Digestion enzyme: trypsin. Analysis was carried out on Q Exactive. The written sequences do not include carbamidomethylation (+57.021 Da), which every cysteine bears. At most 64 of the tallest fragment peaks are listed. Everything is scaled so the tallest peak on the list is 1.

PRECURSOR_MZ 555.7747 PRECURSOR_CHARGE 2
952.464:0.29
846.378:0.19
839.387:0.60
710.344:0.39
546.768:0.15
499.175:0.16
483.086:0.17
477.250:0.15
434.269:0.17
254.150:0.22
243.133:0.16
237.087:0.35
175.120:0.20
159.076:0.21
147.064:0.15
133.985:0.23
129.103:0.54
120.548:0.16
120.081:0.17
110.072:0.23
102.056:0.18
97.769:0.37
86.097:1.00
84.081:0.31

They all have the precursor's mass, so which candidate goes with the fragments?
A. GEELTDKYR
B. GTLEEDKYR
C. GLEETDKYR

Answer: B (GTLEEDKYR). Matching the b and y ions to the spectrum gives 1 for A, 5 for B and 1 for C.

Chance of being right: 99%
Explained peaks: 86.097 imm L/I, 839.387 y6, 710.344 y5, 84.081 imm K-NH3, 952.464 y7, 254.150 b3-H2O, 159.076 b2, 175.120 y1, 102.056 imm E, 243.133 internal LE, 546.768 precursor-H2O^2+